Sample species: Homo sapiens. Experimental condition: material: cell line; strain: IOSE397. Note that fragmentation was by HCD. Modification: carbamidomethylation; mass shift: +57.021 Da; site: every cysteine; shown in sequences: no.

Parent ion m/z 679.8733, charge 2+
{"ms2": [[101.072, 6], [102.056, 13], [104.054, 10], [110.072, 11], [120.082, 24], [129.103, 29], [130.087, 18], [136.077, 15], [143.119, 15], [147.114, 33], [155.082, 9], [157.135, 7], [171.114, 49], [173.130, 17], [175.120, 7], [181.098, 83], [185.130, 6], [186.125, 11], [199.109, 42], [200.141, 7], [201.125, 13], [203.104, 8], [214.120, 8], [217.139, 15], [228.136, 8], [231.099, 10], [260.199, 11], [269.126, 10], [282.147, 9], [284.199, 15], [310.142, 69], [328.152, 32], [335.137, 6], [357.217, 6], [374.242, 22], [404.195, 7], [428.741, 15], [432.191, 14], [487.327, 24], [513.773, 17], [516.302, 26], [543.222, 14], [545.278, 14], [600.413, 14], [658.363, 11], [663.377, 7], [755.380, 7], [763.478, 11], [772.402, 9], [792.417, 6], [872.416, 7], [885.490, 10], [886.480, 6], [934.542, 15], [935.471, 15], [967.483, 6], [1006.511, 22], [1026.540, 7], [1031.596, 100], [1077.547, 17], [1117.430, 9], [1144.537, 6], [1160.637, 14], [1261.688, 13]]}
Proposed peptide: PTEPGNYIINIK [0.99]
Calculated monoisotopic mass: 1357.7242 Da
Error: +5.8 ppm
Share of listed intensity explained: 68%
Cleavages seen: 10 of 11
Precursor neutral mass: 1357.732 Da
Order not fixed by the main ion series: G5-N6
Fragment assignments: imm. E (102.056), y1-H2O (129.103), y1-NH3 (130.087), imm. Y (136.077), y1 (147.114), internal PG (155.082), a2 (171.114), b2-H2O (181.098), b2 (199.109), internal IN-CO (200.141), internal TE-CO (203.104), internal IN (228.136), internal TE (231.099), y2 (260.199), internal PGN (269.126), b3-H2O (310.142), b3 (328.152), internal GNY (335.137), y3-NH3 (357.217), y3 (374.242), internal PGNY (432.191), y4 (487.327), y9++ (516.302), internal PGNYI (545.278), y5 (600.413), internal PGNYII (658.363), y6 (763.478), b8 (872.416), y8 (934.542), y9 (1031.596), y10 (1160.637), y11 (1261.688)